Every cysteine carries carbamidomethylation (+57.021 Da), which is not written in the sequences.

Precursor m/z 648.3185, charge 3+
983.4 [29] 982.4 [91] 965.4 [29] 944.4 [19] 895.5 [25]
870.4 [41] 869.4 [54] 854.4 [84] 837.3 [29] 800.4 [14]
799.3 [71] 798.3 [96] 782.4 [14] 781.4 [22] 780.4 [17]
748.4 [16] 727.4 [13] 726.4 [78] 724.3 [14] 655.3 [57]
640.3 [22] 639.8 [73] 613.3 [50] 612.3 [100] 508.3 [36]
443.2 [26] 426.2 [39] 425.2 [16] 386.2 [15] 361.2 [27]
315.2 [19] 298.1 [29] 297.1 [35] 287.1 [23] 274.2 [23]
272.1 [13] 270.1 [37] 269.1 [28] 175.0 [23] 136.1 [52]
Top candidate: QWQINAGYLAGEPENPR
Reliability: very high, 99%
Monoisotopic mass: 1941.9333 Da | Error: +0.2 ppm | Intensity explained: 45% | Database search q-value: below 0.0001 | Observed mass: 1941.934 Da
Peak labels:
175.0 → y1
272.1 → y2
386.2 → y3
612.3 → y5
869.4 → y8
982.4 → y9
315.2 → b2
443.2 → b3
297.1 → b2-H2O
287.1 → a2
724.3 → b6-NH3 or y6-NH3
780.4 → b7-H2O or y7-H2O
781.4 → b7-NH3 or y7-NH3
798.3 → y7 or b7
136.1 → Y immonium
613.3 → y5 isotope
983.4 → y9 isotope

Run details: The sample was sourced from Trichodesmium erythraeum IMS101. Recorded for this sample: strain: IMS101. The sample was digested using trypsin. The mass spectrometer used for acquisition was Orbitrap Fusion. Fragment tolerance: 0.5 m/z.